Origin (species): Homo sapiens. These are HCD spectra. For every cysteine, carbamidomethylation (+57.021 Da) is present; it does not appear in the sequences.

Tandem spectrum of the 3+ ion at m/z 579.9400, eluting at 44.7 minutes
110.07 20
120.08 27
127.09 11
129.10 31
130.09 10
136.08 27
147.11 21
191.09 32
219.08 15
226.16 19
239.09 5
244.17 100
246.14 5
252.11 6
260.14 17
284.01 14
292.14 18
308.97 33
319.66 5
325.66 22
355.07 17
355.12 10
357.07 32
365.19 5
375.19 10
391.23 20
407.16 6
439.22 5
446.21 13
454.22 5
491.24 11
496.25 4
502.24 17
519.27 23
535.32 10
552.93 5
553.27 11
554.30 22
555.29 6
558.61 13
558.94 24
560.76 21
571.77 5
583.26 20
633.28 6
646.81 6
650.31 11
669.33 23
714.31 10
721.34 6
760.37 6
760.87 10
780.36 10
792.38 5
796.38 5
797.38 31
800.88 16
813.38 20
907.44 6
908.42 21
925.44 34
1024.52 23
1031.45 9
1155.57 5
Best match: M(ox)ALNHMVQQDYFPK
Confidence: 0.99
PTMs: oxidation on M1; Formula: C77H116N20O22S2; Explained intensity: 67%; Organism: Homo sapiens; Order taken from the database: M1-A2, L3-N4
Annotation: 110.07 -> imm H, 120.08 -> imm F, 129.10 -> y1-H2O, 130.09 -> y1-NH3, 136.08 -> imm Y, 147.11 -> y1, 191.09 -> a2, 219.08 -> b2, 226.16 -> y2-H2O, 244.17 -> y2, 252.11 -> int. NH, 292.14 -> b5^2+, 391.23 -> y3, 407.16 -> int. QDY, 446.21 -> b4, 454.22 -> y7-H2O^2+, 519.27 -> b5-CH4SO, 554.30 -> y4, 558.61 -> parent-CH4SO^3+, 558.94 -> parent-CH4SO^3+ iso1, 583.26 -> b5, 646.81 -> y10^2+, 669.33 -> y5, 714.31 -> b6, 760.37 -> y12^2+, 760.87 -> y12^2+ iso1, 780.36 -> y6-NH3, 797.38 -> y6, 813.38 -> b7, 907.44 -> y7-H2O, 908.42 -> y7-NH3, 925.44 -> y7, 1024.52 -> y8, 1155.57 -> y9